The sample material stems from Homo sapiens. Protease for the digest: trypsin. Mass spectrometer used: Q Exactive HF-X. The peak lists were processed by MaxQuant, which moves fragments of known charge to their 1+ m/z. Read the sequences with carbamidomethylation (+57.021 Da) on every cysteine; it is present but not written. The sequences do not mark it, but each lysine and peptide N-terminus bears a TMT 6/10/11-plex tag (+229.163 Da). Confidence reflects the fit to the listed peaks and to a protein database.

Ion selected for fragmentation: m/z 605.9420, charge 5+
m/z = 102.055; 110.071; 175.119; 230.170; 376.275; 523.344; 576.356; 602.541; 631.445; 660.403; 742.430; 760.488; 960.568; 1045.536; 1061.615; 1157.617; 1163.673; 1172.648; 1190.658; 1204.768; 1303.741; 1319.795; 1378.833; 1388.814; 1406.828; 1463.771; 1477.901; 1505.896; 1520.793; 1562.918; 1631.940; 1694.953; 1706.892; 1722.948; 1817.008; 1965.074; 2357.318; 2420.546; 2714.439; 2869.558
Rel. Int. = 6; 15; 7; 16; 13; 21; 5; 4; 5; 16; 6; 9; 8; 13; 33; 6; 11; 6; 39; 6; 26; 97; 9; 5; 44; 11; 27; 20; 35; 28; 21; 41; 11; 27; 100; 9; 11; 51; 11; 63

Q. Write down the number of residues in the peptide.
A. A total of 18 residues.

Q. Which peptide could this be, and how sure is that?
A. KKMEDSVGCLETAEEVKR
Reliability: 99%
Competing matches: -

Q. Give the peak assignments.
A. 102.055 (immonium E), 175.119 (y(1)), 230.170 (cleaved tag), 602.541 (prec-NH3^5), 631.445 (y(3)), 660.403 (b(5)++), 760.488 (y(4)), 960.568 (y(6)), 1061.615 (y(7)), 1172.648 (y(8)-H2O), 1190.658 (y(8)), 1204.768 (b(4)), 1303.741 (y(9)), 1319.795 (b(5)), 1378.833 (a(6)), 1388.814 (b(6)-H2O), 1406.828 (b(6)), 1463.771 (y(10)), 1477.901 (a(7)), 1505.896 (b(7)), 1520.793 (y(11)), 1562.918 (b(8)), 1694.953 (a(9)), 1706.892 (y(13)), 1722.948 (b(9)), 1965.074 (b(11))

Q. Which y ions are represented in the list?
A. y1, y3, y4, y6, y7, y8, y9, y10, y11 and y13.

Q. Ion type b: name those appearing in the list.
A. b4, b5, b6, b7, b8, b9 and b11.